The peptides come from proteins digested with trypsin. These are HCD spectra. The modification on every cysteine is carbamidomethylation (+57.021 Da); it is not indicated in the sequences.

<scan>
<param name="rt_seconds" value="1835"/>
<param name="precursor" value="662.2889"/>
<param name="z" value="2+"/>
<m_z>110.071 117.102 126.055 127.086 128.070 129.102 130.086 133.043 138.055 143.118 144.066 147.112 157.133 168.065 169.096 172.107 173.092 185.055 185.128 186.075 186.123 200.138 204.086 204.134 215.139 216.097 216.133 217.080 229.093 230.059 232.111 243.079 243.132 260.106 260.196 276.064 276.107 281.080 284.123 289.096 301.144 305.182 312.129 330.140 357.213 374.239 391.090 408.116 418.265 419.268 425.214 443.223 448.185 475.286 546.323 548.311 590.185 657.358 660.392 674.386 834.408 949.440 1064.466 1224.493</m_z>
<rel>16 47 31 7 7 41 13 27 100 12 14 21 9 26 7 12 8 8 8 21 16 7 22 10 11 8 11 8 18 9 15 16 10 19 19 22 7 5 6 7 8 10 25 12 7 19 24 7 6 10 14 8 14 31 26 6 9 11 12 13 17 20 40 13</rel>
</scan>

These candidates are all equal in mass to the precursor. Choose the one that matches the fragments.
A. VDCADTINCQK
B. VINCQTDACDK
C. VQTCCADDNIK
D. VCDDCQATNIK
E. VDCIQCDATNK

D

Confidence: 99%
Peak labels: 129.102 -> y1-H2O, 130.086 -> y1-NH3, 133.043 -> imm. C(cam), 147.112 -> y1, 232.111 -> a2, 260.106 -> b2, 260.196 -> y2, 357.213 -> y3-NH3, 374.239 -> y3, 391.090 -> int. CDD, 475.286 -> y4, 546.323 -> y5, 657.358 -> y6-NH3, 674.386 -> y6, 834.408 -> y7, 949.440 -> y8, 1064.466 -> y9, 1224.493 -> y10